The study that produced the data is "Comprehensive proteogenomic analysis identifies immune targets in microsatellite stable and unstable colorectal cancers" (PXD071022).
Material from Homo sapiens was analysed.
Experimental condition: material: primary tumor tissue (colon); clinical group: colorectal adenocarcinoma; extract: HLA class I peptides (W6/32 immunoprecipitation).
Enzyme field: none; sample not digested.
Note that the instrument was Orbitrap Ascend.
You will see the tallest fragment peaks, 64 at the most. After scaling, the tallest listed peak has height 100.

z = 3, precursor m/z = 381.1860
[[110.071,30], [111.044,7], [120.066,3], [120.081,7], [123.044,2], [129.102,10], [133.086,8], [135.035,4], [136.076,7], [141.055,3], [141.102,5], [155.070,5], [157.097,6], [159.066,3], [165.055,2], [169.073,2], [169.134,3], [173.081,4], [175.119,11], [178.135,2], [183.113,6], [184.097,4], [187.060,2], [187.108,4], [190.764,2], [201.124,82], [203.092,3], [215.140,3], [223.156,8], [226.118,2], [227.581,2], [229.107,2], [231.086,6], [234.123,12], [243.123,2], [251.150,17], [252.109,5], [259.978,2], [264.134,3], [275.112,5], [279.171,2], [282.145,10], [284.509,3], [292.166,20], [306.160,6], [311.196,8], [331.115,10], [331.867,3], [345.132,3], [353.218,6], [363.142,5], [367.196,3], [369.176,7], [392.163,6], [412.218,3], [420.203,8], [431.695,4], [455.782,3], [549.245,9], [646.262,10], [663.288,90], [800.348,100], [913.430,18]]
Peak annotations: 175.119 (y(1)+ +R); 306.160 (y(2)+ +M); 420.203 (y(3)+ +N); 549.245 (y(4)+ +E); 663.288 (y(5)+ +N); 800.348 (y(6)+ +H); 913.430 (y(7)+ +I); 646.262 (y(5)-NH3+); 392.163 (y(6)-NH3++); 201.124 (a(2)+); 223.156 (internal IH-CO); 251.150 (internal IH); 252.109 (internal HN); 110.071 (imm H)
Top candidate: DIIHNENMR
Match confidence: 0.99
Modified residues: none
Calculated mass: 1140.5346 Da
Mass error: +1.4 ppm
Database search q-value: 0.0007
Residues whose order the peaks leave open: D1-I2